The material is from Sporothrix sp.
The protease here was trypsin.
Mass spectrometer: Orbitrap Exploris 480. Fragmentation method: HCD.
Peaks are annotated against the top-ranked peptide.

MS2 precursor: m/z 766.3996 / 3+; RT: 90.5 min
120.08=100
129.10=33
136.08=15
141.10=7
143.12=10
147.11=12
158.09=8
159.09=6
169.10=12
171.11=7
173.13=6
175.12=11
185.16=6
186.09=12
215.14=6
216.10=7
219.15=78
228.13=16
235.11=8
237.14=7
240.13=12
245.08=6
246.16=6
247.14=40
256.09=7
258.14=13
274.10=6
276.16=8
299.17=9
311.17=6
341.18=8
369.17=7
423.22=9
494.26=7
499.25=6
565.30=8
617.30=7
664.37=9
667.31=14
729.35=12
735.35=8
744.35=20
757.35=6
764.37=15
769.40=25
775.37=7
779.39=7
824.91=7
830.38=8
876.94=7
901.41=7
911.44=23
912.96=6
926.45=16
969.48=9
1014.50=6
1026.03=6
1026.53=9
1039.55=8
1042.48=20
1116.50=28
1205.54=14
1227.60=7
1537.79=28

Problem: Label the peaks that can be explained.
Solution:
147.11,y1
276.16,y2
423.22,y3
494.26,y4
565.30,y5
664.37,y6
779.39,y7
926.45,y8
1039.55,y9
1537.79,y14
769.40,y14++
876.94,y16++
969.48,y18++
1026.03,y19++
247.14,b2
129.10,y1-H2O
258.14,y2-H2O
824.91,y15-NH3++
219.15,a2
141.10,internal PA-CO
158.09,internal NA-CO
169.10,internal PA
186.09,internal NA
216.10,internal SQ
228.13,internal IN
256.09,internal ASD-H2O
274.10,internal ASD
299.17,internal INA
499.25,internal PASDK
120.08,imm(F)
1026.53,y19++ iso1

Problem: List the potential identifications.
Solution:
- FVINASQPASDKIFDVAAFEK [99%]
Probably mixed in: GLSAYMFFANEQR, 2+, precursor 767.36. Ions: b2 171.11, y1 175.12, y5 617.30, y6 764.37, y7 911.44, y8 1042.48, y9 1205.54